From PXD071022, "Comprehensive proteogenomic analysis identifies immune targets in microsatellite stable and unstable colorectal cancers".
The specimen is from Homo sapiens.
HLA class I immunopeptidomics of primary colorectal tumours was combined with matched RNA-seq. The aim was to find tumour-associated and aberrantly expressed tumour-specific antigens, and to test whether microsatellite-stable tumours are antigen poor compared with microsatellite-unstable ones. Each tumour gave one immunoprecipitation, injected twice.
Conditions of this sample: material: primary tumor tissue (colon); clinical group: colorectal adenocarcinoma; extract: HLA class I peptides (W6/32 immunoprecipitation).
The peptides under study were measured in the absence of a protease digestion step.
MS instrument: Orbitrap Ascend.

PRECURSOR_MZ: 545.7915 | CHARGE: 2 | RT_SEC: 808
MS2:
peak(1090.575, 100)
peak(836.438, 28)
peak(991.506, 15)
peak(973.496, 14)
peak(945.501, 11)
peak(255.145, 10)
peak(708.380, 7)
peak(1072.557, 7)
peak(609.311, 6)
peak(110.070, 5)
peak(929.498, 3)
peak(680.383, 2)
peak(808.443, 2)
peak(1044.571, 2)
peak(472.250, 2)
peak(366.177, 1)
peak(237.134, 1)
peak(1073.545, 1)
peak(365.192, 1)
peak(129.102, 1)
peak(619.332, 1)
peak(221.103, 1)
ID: SRVEHVQHV
Certainty: secure, 99%
PTMs: none
Theoretical neutral mass: 1089.5679 Da
Precursor error: +0.5 ppm
Backbone bonds with an ion: 5 of 8
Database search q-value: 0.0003
Protein: E3 ubiquitin-protein ligase MYLIP (MYLIP, Q8WY64)
Organism: Homo sapiens
Matched peaks: {"110.070": "imm. H", "237.134": "y_2-H2O", "255.145": "y_2", "365.192": "y_3-H2O", "366.177": "y_3-NH3", "472.250": "b_4", "609.311": "b_5", "619.332": "y_5", "680.383": "a_6", "708.380": "b_6", "808.443": "a_7", "836.438": "b_7", "945.501": "a_8", "973.496": "b_8", "1090.575": "precursor"}